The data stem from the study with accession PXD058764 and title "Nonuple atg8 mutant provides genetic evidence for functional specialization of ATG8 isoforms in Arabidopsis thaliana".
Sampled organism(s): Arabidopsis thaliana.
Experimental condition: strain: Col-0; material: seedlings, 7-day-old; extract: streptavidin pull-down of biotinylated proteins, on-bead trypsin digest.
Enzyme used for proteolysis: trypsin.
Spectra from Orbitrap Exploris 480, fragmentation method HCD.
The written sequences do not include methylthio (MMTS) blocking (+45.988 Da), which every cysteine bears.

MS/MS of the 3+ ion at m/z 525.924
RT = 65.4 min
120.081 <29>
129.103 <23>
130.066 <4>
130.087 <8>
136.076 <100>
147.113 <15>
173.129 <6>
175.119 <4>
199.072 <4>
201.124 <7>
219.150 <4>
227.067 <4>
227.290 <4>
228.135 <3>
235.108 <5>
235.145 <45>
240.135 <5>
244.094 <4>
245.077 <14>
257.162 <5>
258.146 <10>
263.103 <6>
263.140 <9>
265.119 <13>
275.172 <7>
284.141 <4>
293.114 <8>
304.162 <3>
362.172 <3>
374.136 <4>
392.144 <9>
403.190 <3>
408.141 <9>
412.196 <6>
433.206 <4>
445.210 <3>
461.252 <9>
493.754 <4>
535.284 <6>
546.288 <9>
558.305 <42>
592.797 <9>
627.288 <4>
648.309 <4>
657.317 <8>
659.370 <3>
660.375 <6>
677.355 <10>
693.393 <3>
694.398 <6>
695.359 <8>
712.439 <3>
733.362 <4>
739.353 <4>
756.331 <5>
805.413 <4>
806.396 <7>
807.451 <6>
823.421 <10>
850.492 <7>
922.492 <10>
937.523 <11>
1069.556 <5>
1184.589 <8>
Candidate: VYEDFVQHPWQK, probability 0.99
Molecular formula: C75H102N18O20; Intensity explained: 76%; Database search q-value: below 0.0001; Observed mass: 1574.750 Da; Order not shown by the fragments: V1-Y2
Labelled peaks:
120.081 <29> <immonium F>
129.103 <23> <y1-H2O>
130.066 <4> <?>
130.087 <8> <y1-NH3>
136.076 <100> <immonium Y>
147.113 <15> <y1>
173.129 <6> <?>
175.119 <4> <?>
199.072 <4> <?>
201.124 <7> <?>
219.150 <4> <?>
227.067 <4> <ED-H2O internal>
227.290 <4> <?>
228.135 <3> <VQ internal>
235.108 <5> <DF-CO internal>
235.145 <45> <a2>
240.135 <5> <?>
244.094 <4> <?>
245.077 <14> <ED internal>
257.162 <5> <y2-H2O>
258.146 <10> <y2-NH3>
263.103 <6> <DF internal>
263.140 <9> <b2>
265.119 <13> <YE-CO internal>
275.172 <7> <y2>
284.141 <4> <PW internal>
293.114 <8> <YE internal>
304.162 <3> <?>
362.172 <3> <DFV internal>
374.136 <4> <EDF-H2O internal>
392.144 <9> <EDF internal>
403.190 <3> <?>
408.141 <9> <YED internal>
412.196 <6> <PWQ internal>
433.206 <4> <?>
445.210 <3> <?>
461.252 <9> <y3>
493.754 <4> <?>
535.284 <6> <y8++>
546.288 <9> <?>
558.305 <42> <y4>
592.797 <9> <y9++>
627.288 <4> <?>
648.309 <4> <y10-H2O++>
657.317 <8> <y10++>
659.370 <3> <?>
660.375 <6> <?>
677.355 <10> <?>
693.393 <3> <?>
694.398 <6> <?>
695.359 <8> <y5>
712.439 <3> <?>
733.362 <4> <?>
739.353 <4> <?>
756.331 <5> <?>
805.413 <4> <?>
806.396 <7> <y6-NH3>
807.451 <6> <?>
823.421 <10> <y6>
850.492 <7> <?>
922.492 <10> <y7>
937.523 <11> <?>
1069.556 <5> <y8>
1184.589 <8> <y9>